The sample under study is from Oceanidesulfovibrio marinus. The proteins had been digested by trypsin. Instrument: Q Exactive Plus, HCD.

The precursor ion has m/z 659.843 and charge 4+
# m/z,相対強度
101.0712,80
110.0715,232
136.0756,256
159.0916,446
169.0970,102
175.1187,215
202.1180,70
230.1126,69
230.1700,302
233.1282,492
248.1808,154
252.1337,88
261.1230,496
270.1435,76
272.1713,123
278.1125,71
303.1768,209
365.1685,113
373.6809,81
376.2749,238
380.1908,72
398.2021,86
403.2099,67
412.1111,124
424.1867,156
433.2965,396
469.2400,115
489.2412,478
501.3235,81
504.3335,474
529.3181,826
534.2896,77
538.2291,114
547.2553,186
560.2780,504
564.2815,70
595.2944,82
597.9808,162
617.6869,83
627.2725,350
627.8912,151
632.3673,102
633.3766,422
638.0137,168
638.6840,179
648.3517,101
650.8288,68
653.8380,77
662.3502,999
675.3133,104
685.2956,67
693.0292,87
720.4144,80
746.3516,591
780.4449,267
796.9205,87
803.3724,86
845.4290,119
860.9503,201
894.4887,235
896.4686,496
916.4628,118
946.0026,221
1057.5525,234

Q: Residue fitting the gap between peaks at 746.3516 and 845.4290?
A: The step is 99.0774; valine (V) has residue mass 99.0684 and matches it.

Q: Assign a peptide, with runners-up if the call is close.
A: [TMT6plex]-SN[Deamidated]DQQYK[TMT6plex]PATQAVWAGEQR [0.95]

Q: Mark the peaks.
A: 175.1187 y1, 303.1768 y2, 489.2412 y4, 560.2780 y5, 746.3516 y6, 373.6809 y6^2+, 845.4290 y7, 916.4628 y8, 547.2553 b3, 675.3133 b4, 803.3724 b5, 662.3502 b7^2+, 796.9205 b10^2+, 860.9503 b11^2+, 896.4686 b12^2+, 946.0026 b13^2+, 365.1685 y6-NH3^2+, 564.2815 y10-H2O^2+, 653.8380 b7-NH3^2+, 169.0970 internal PA, 202.1180 internal TQ-CO, 230.1126 internal TQ, 252.1337 internal PAT-H2O, 270.1435 internal PAT, 398.2021 internal PATQ, 469.2400 internal PATQA, 101.0712 imm Q, 136.0756 imm Y, 159.0916 imm W, 230.1700 tag ion

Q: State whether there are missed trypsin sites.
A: Missed cleavages: none.